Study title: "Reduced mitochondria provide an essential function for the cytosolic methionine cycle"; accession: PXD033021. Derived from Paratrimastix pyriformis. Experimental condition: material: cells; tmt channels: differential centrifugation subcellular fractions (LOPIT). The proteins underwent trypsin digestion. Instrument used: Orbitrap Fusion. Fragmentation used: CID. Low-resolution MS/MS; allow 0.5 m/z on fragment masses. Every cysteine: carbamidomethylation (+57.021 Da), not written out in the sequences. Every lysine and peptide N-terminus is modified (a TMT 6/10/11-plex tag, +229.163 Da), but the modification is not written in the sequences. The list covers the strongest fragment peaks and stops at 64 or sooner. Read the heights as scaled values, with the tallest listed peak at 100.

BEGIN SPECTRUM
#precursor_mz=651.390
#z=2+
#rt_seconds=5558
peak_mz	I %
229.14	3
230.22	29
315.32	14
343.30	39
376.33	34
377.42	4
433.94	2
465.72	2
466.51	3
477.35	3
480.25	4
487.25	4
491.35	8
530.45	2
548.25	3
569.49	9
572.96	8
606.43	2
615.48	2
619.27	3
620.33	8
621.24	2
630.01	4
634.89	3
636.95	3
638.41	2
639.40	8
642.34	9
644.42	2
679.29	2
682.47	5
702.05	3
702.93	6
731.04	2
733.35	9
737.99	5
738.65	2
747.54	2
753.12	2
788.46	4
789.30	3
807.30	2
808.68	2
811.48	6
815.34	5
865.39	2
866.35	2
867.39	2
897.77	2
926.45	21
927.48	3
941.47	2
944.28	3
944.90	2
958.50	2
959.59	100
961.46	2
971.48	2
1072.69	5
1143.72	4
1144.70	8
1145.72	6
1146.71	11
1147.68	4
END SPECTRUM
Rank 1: LPEIEDK
Estimated confidence: 0.98
Alternative assignments: none found
Modified residues: only the fixed ones
Formula: C53[13C]8H102N10[15N]2O18
Calculated mass: 1300.7644 Da
Explained intensity: 60%
From protein: Arsenite methyltransferase (PAPYR_6075, A0ABQ8UL97)
Stretches of unproven order: P2-E3
Annotated peaks: 315.32: a1, 343.30: b1, 376.33: y1, 377.42: y1 isotope, 480.25: y6^2+, 491.35: y2, 569.49: b3, 620.33: y3, 621.24: y3 isotope, 642.34: precursor-H2O^2+, 682.47: b4, 733.35: y4, 811.48: b5, 926.45: b6, 927.48: b6 isotope, 959.59: y6